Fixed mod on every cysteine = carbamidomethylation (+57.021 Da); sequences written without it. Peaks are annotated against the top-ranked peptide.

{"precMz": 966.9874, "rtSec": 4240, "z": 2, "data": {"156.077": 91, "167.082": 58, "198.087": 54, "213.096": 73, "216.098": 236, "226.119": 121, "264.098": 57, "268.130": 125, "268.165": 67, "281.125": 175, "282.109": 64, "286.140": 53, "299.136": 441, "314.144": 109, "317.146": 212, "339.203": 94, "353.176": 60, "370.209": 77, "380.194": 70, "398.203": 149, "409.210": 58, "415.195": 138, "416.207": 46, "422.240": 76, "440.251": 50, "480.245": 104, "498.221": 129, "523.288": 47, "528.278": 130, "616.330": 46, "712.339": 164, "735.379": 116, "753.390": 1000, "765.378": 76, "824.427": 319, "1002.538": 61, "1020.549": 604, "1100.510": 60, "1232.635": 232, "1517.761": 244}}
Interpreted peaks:
mz,ion
156.077,y1
213.096,y2
314.144,y3
415.195,y4
528.278,y5
753.390,y7
824.427,y8
1020.549,y10
1232.635,y12
1517.761,y15
216.098,b2
317.146,b3
735.379,y7-18
1002.538,y10-18
198.087,b2-18
299.136,b3-18
398.203,b4-18
226.119,PQ internal
268.130,PST-18 internal
268.165,PVA internal
286.140,PST internal
339.203,PQL internal
409.210,PDPV internal
440.251,PQLT internal
480.245,PDPVA internal
498.221,PSTPD internal
Possible identities:
* QSTVPSTPDPVAPQLTTGH: near certain
Elemental formula: C83H133N23O30; Theoretical neutral mass: 1931.9589 Da; Intensity explained: 82%; Bond coverage: 12 of 18; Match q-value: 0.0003; Specificity: one end was not made by the enzyme; Order not fixed by the main ion series: Q1-S2, P5-T7, P8-D9, P10-V11, P13-Q14

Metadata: Recorded for this sample: organism: Cuerna striata; material: spermatostyles (pooled from several males); extract: SDS-PAGE gel slice, in-gel tryptic digest; fraction: gel slice 3. Proteolysis was carried out with trypsin. Instrument for these spectra: Orbitrap Fusion Lumos.